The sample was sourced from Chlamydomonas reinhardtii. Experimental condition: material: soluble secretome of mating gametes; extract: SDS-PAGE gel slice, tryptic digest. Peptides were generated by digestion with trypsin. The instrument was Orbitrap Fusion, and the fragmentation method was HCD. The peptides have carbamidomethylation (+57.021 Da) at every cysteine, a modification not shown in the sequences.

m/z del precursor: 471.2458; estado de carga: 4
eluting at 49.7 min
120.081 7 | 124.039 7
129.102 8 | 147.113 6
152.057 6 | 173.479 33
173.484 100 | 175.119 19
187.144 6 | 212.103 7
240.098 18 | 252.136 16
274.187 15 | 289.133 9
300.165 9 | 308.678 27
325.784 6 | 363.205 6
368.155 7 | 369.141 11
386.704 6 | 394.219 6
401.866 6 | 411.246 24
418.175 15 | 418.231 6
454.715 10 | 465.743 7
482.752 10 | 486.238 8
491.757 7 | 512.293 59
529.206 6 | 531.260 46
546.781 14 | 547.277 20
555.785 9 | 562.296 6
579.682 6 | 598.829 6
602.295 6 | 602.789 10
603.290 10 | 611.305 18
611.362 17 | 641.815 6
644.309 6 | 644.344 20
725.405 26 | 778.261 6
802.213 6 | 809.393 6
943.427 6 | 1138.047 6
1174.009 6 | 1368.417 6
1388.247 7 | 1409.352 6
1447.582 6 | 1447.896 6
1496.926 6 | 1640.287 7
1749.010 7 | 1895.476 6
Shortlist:
1) CKELLQQEQNVTHVR, probability 99%
Modified residues: only the fixed ones; Chemical formula: C78H132N26O26S; Bonds covered: 12 of 14; Species: Chlamydomonas reinhardtii; Measured neutral mass: 1880.954 Da
Annotation: {"175.119": "y1", "274.187": "y2", "289.133": "b2", "363.205": "y6++", "386.704": "b6++", "394.219": "y3-NH3", "411.246": "y3", "418.175": "b3", "418.231": "y7-H2O++", "482.752": "y8-H2O++", "491.757": "y8++", "512.293": "y4", "531.260": "b4", "546.781": "y9-H2O++", "547.277": "y9-NH3++", "555.785": "y9++", "611.305": "y10-NH3++", "611.362": "y5", "644.344": "b5", "725.405": "y6"}